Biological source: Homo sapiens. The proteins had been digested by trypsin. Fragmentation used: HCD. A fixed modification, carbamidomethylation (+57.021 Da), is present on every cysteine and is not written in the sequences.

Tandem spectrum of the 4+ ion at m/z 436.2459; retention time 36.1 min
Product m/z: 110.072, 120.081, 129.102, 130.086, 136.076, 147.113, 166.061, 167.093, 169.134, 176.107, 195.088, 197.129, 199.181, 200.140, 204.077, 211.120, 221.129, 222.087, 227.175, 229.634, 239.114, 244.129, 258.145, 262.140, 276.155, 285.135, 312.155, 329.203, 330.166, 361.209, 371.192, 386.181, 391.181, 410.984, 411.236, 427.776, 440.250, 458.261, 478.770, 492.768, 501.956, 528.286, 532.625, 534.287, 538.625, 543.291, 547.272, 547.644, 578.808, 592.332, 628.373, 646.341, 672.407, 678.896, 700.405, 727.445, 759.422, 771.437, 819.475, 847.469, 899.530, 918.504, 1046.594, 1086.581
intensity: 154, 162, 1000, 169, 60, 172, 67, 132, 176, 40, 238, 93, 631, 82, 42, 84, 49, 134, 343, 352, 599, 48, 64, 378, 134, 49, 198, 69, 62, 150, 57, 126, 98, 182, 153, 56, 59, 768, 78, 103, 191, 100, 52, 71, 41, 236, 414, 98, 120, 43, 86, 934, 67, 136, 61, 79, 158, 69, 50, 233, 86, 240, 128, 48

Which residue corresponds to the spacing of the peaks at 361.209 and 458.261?
With a residue mass of 97.053, proline (P) matches the gap of 97.052.

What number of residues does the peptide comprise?
Residues: 15.

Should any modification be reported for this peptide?
No, there is none to report.

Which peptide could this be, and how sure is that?
THFTVRLTEAKPVDK
Assignment confidence: 99%

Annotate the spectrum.
147.113 y1, 262.140 y2, 361.209 y3, 458.261 y4, 229.634 y4(2+), 329.203 y6(2+), 628.373 y11(2+), 678.896 y12(2+), 501.956 y13(3+), 547.644 y14(3+), 410.984 y14(4+), 239.114 b2, 386.181 b3, 478.770 b8(2+), 543.291 b9(2+), 578.808 b10(2+), 532.625 b14(3+), 129.102 y1-H2O, 130.086 y1-NH3, 244.129 y2-H2O, 440.250 y4-H2O, 534.287 b9-H2O(2+), 211.120 a2, 312.155 PVD internal, 110.072 immonium H, 120.081 immonium F, 411.236 y14(4+) M+1